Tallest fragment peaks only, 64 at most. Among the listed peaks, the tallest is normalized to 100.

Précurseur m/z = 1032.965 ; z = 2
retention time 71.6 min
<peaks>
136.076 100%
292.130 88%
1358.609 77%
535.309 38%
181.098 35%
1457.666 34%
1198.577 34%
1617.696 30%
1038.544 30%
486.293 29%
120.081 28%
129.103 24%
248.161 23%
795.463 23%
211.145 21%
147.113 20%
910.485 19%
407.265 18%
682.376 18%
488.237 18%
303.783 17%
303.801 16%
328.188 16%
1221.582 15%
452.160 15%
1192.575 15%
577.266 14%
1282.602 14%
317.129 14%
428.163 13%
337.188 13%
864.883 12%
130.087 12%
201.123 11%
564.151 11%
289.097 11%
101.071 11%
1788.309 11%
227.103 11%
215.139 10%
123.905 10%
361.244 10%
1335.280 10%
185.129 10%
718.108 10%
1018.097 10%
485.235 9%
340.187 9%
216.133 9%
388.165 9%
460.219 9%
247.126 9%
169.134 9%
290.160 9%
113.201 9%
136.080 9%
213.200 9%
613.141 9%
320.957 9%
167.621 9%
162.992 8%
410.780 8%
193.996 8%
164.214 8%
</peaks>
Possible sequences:
1. GVYQC[Carbamidomethyl]VC[Carbamidomethyl]C[Carbamidomethyl]GADLFSSLTK (confidence 99%)
Formula: C87H137N23O29S3
Monoisotopic mass: 2063.9115 Da
Share of listed intensity explained: 58%
Cleavages seen: 12 of 17
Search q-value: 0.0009
Protein match: Peptide-methionine (R)-S-oxide reductase (LOC116298132, A0A6P8I4H4)
Observed mass: 2063.915 Da
Fragment assignments:
* 101.07 = immonium Q
* 120.08 = immonium F
* 129.10 = a2
* 130.09 = y1-NH3
* 136.08 = immonium Y
* 147.11 = y1
* 201.12 = internal SL
* 215.14 = internal LT
* 248.16 = y2
* 289.10 = internal QC[Carbamidomethyl]
* 292.13 = internal YQ
* 361.24 = y3
* 388.17 = internal QC[Carbamidomethyl]V
* 452.16 = internal YQC[Carbamidomethyl]
* 535.31 = y5
* 682.38 = y6
* 795.46 = y7
* 864.88 = y15-NH3++
* 910.49 = y8
* 1038.54 = y10
* 1198.58 = y11
* 1358.61 = y12
* 1457.67 = y13
* 1617.70 = y14

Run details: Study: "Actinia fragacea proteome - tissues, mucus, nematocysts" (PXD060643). In terms of species, the sample is from Actinia fragacea. The sample: extract: SDT buffer protein extract, trypsin digest. Digestion of the proteins employed trypsin. Instrument: Q Exactive HF (fragmentation by HCD).